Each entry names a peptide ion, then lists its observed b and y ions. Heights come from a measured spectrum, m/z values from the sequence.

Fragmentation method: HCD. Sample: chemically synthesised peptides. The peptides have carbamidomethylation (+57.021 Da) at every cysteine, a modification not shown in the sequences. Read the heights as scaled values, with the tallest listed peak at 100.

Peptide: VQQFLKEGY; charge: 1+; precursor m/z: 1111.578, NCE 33
182.081 3 y1
228.134 46 b2
356.193 100 b3
368.145 2 y3
496.240 72 y4
503.261 67 b4
609.324 30 y5
616.345 26 b5
744.440 4 b6
756.393 17 y6
873.483 46 b7
884.451 7 y7
930.504 14 b8
1012.510 2 y8

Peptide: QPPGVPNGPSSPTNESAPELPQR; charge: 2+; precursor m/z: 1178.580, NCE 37
175.119 24 y1
226.119 16 b2
323.171 4 b3
400.230 92 y3
479.261 7 b5
513.314 60 y4
642.357 4 y5
669.836 5 y12++
739.410 100 y6
805.394 3 y15++
810.447 24 y7
833.905 3 y16++
897.479 55 y8
939.453 22 y18++
1026.521 22 y9
1066.024 10 y21++
1114.551 11 y22++
1115.548 10 b12
1140.564 18 y10
1241.612 11 y11
1338.665 73 y12
1425.697 16 y13
1512.729 9 y14
1609.782 20 y15
1666.803 15 y16
1780.846 4 y17
1877.899 52 y18

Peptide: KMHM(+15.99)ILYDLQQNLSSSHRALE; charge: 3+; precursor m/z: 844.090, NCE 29
148.060 54 y1
260.143 13 b2
261.145 22 y2
397.202 17 b3
488.283 12 y4
524.751 71 b8++
557.286 23 y10++
581.293 21 b9++
621.315 16 y11++
625.342 24 y5
645.323 34 b10++
657.321 23 b5
709.352 20 b11++
712.374 23 y6
766.373 20 b12++
770.405 96 b6
799.400 47 y14++
799.406 47 y7
822.915 23 b13++
886.438 100 y8
933.469 18 b7
999.522 32 y9
1048.495 30 b8
1113.565 41 y10
1161.579 22 b9
1241.623 17 y11

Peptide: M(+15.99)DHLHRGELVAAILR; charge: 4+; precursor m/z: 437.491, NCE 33
175.119 33 y1
201.147 3 y3++
236.666 1 y4++
263.070 1 b2
288.203 46 y2
331.484 3 b8+++
400.129 5 b3
401.287 46 y3
403.690 3 b6++
432.201 3 b7++
472.324 55 y4
496.722 100 b8++
513.213 2 b4
543.361 50 y5
553.264 73 b9++
602.798 25 b10++
638.317 13 b11++
650.271 2 b5
673.835 2 b12++
730.377 1 b13++
992.437 5 b8
1105.521 3 b9